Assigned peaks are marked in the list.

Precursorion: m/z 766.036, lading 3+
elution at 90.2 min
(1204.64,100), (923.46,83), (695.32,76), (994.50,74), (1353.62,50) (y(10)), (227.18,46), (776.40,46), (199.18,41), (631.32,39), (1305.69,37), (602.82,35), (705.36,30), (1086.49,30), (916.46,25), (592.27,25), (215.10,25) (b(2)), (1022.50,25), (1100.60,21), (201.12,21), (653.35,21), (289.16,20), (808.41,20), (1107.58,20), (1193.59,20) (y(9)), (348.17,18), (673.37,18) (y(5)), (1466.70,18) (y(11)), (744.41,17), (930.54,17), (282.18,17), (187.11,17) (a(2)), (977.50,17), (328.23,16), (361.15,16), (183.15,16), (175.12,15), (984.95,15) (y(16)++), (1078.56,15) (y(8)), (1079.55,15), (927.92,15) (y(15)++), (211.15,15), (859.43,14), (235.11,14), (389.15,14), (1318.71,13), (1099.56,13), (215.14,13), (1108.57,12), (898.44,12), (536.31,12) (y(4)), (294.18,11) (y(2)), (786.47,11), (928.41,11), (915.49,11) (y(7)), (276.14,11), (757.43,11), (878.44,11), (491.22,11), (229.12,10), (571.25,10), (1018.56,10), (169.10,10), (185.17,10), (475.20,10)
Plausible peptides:
- VDLNSN(-nh3)GFIC(cam)DYELHELFK, 35%
Precursor neutral mass: 2295.086 Da

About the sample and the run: The sample material stems from Homo sapiens. Sample conditions: strain: HEK293T; material: cells; genotype: overexpression of Flag-tagged human RIPK1; treatment: anti-Flag pull-down of Flag-RIPK1; extract: anti-Flag immunoprecipitate, in-gel tryptic digest. Proteolytic enzyme: trypsin. Peptides were fragmented with HCD and the spectra were recorded on Orbitrap Fusion.